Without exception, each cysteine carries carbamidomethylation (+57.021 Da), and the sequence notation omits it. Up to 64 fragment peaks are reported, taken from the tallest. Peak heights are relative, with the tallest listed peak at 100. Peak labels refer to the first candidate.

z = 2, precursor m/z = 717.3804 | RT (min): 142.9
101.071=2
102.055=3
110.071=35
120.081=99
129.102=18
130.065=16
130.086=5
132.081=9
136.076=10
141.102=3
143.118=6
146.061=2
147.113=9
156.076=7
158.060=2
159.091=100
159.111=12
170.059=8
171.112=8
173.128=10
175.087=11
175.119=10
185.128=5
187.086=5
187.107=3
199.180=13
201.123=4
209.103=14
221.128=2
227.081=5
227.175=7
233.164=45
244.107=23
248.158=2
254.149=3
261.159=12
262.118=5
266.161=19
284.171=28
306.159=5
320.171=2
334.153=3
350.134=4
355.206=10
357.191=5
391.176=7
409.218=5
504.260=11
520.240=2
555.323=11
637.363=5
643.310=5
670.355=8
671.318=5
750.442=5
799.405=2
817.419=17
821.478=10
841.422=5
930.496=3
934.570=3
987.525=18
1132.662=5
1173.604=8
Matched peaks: 110.071: immonium H; 120.081: immonium F; 129.102: y_1-H2O; 130.086: y_1-NH3; 143.118: internal GI-CO; 147.113: y_1; 159.091: immonium W; 171.112: internal GI; 173.128: internal SL-CO; 185.128: internal LA; 201.123: internal SL; 209.103: internal AH; 233.164: a_2; 244.107: internal WG; 261.159: b_2; 266.161: y_2-H2O; 284.171: y_2; 306.159: internal FW-CO; 334.153: internal FW; 350.134: internal FDS; 355.206: y_3; 357.191: internal WGI; 391.176: internal FWG; 409.218: internal SLAH; 504.260: b_4; 555.323: y_5; 670.355: y_6; 799.405: y_7-H2O; 817.419: y_7; 930.496: y_8; 987.525: y_9; 1173.604: y_10
Possible peptides:
1) LFWGIFDSLAHK, 0.99
Mods: none
Elemental formula: C71H100N16O16
Precursor error: -2.8 ppm
Backbone bonds with an ion: 9 of 11
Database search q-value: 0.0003
Protein match: Ryanodine receptor 1 (Ryr1, E9PZQ0)
Protein positions: 2679-2690
Species: Mus musculus
Order not shown by the fragments: L1-F2, S8-L9

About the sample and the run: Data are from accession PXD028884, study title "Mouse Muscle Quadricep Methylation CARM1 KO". Species sampled: Mus musculus. The sample: material: quadriceps muscle; genotype: CARM1 muscle knockout; extract: monomethyl arginine immunoaffinity enrichment. The digestion used trypsin. The instrument in this experiment was Q Exactive HF; ions were fragmented by HCD.